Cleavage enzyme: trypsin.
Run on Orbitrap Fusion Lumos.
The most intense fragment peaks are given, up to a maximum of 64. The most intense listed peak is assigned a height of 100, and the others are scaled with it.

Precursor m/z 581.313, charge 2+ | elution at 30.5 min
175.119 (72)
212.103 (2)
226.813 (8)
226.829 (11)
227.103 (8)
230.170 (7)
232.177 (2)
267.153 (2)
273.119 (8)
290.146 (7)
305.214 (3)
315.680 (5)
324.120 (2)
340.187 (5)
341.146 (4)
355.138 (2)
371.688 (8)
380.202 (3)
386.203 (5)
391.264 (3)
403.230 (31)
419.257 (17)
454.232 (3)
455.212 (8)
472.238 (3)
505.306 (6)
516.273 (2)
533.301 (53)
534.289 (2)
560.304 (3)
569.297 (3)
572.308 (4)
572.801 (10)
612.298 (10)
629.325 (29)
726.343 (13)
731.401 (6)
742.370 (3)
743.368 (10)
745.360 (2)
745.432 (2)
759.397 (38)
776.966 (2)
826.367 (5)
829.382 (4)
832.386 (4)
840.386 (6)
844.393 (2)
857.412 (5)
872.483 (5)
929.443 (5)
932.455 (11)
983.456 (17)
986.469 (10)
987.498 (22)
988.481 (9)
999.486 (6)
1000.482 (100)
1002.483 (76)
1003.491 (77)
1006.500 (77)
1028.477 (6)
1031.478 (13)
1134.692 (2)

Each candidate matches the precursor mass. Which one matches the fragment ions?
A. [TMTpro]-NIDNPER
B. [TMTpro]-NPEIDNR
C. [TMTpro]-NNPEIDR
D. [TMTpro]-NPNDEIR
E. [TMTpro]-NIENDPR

(C)
b and y ion matches: 4 for A, 4 for B, 10 for C, 4 for D and 4 for E.

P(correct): 99%
Fragment matches: y1 +R (175.12), y2 +D (290.15), y3 +I (403.23), y5 +PE (629.33), y6 +N (743.37), b1 +[TMTpro]-N (419.26), b2 +N (533.30), b4 +PE (759.40), b5 +I (872.48), b6 +D (987.50), y2-NH3 (273.12), y3-NH3 (386.20), y5-NH3 (612.30), y6-NH3 (726.34), b2-NH3 (516.27), b4-NH3 (742.37), a1 (391.26), a2 (505.31), a4 (731.40), precursor-H2O^2+ (572.31), precursor-NH3^2+ (572.80), int(PEI) (340.19), int(NPE) (341.15), int(NPEI) (454.23), int(PEID) (455.21), intact tag (305.21)